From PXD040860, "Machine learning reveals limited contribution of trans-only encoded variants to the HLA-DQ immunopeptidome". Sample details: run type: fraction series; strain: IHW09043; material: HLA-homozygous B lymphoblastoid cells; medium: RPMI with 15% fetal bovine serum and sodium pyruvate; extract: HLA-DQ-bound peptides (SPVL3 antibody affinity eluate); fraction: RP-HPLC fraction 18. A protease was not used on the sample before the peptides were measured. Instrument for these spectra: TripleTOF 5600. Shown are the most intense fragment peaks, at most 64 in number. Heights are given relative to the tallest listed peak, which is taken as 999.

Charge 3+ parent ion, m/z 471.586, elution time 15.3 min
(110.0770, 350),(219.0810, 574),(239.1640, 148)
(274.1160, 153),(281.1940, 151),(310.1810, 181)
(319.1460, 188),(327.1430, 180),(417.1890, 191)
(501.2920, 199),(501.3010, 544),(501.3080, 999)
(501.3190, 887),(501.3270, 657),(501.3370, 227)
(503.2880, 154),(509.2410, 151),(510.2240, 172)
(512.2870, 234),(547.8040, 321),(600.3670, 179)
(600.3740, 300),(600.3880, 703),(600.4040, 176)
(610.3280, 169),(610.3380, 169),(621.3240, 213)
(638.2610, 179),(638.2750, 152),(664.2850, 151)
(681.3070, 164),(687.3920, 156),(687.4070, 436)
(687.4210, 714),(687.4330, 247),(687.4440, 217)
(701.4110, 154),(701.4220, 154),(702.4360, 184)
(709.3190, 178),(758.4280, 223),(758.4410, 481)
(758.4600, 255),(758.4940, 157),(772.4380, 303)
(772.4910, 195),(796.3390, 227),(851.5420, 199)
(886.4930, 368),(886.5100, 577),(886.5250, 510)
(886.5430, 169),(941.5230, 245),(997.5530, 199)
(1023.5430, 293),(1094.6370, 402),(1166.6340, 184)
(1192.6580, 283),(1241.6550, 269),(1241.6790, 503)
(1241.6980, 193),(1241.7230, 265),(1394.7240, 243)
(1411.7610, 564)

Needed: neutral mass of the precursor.
1411.736 Da = 3 × (m/z − 1.00728).

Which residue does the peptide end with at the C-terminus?
G = glycine.

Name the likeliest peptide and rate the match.
GNFAHQASVARVVG (confidence 0.99)

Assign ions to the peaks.
  319.1460 b3
  501.3190 y5
  503.2880 y10-H2O(2+)
  510.2240 b5-NH3
  512.2870 y10(2+)
  547.8040 y11(2+)
  600.3880 y6
  638.2750 b6-NH3
  687.4210 y7
  709.3190 b7-NH3
  758.4600 y8
  796.3390 b8-NH3
  886.5100 y9
  1094.6370 y11
  1241.6790 y12

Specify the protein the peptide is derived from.
Tripeptidyl-peptidase 1 (TPP1, O14773), residues 249 to 262.